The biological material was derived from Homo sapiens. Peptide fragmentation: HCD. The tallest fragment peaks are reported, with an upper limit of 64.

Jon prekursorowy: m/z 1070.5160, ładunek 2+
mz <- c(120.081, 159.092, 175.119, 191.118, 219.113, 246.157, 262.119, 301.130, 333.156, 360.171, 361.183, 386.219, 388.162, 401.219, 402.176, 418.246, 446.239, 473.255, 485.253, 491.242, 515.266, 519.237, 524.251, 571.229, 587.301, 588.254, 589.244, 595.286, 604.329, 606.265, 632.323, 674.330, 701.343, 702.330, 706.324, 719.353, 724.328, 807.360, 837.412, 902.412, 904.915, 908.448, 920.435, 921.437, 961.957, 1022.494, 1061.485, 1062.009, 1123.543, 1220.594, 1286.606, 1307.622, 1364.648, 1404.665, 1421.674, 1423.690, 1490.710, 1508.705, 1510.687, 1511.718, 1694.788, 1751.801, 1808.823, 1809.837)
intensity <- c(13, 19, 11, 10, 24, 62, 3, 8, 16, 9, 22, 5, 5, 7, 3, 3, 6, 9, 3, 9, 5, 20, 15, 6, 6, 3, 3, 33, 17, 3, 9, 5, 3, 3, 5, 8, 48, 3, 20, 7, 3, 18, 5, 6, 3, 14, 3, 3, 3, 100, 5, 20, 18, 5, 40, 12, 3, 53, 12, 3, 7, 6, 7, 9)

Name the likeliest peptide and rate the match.
FAIGGWSGGSPTNAIEAYDAR (prob. 0.99)

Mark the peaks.
m/z 175.119: y1
m/z 246.157: y2
m/z 361.183: y3
m/z 524.251: y4
m/z 595.286: y5
m/z 724.328: y6
m/z 837.412: y7
m/z 908.448: y8
m/z 1022.494: y9
m/z 1123.543: y10
m/z 1220.594: y11
m/z 1307.622: y12
m/z 1364.648: y13
m/z 1421.674: y14
m/z 1508.705: y15
m/z 1694.788: y16
m/z 1751.801: y17
m/z 1808.823: y18
m/z 904.915: y18^2+
m/z 219.113: b2
m/z 446.239: b5
m/z 632.323: b6
m/z 719.353: b7
m/z 920.435: b10
m/z 706.324: y6-18
m/z 702.330: y14-18^2+
m/z 701.343: b7-18
m/z 902.412: b10-18
m/z 191.118: a2
m/z 418.246: a5
m/z 604.329: a6
m/z 301.130: internal GGW
m/z 388.162: internal GGWS
m/z 120.081: F immonium
m/z 159.092: W immonium
m/z 921.437: b10 M+1
m/z 1809.837: y18 M+1

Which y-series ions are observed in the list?
y1, y2, y3, y4, y5, y6, y7, y8, y9, y10, y11, y12, y13, y14, y15, y16, y17 and y18.

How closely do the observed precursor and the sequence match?
The theoretical m/z is 1070.5083, which gives an error of +7.2 ppm.

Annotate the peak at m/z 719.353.
The ion at m/z 719.353 is b7, corresponding to the first 7 residues (FAIGGWS), charge 1+.

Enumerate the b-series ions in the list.
b2, b5, b6, b7 and b10.